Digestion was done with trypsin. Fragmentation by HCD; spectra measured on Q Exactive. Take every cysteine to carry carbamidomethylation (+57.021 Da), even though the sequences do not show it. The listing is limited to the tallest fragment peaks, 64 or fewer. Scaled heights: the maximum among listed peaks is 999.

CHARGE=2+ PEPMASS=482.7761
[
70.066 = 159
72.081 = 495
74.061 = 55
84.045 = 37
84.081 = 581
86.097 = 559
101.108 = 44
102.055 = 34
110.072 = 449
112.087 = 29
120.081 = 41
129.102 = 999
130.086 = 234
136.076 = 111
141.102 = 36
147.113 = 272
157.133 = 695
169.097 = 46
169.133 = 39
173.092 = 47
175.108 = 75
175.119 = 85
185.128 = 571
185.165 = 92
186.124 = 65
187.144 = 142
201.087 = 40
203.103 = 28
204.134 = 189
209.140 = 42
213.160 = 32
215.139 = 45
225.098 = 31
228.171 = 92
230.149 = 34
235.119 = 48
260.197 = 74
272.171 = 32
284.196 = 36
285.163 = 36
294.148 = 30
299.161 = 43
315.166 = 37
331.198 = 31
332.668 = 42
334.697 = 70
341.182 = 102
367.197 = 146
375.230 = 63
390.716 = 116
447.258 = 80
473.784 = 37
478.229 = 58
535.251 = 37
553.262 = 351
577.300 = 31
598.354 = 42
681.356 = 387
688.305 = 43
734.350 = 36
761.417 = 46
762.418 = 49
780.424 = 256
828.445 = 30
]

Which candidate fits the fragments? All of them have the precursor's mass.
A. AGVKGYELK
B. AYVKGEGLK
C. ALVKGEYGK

Best fit: C
Matched b and y ions per candidate: 3 for A, 3 for B and 13 for C.

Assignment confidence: 99%
Assigned peaks:
147.113	y1+
204.134	y2+
367.197	y3+
553.262	y5+
681.356	y6+
341.182	y6++
780.424	y7+
390.716	y7++
447.258	y8++
185.128	b2+
284.196	b3+
598.354	b6+
761.417	b7+
129.102	y1-H2O+
130.086	y1-NH3+
186.124	y2-H2O+
478.229	y4-H2O+
535.251	y5-H2O+
332.668	y6-NH3++
762.418	y7-H2O+
157.133	a2+
185.165	internal LV-CO
213.160	internal LV
228.171	internal VK
315.166	internal KGE
72.081	immonium V
84.045	immonium E-H2O
84.081	immonium K-NH3
86.097	immonium L/I
101.108	immonium K
102.055	immonium E
136.076	immonium Y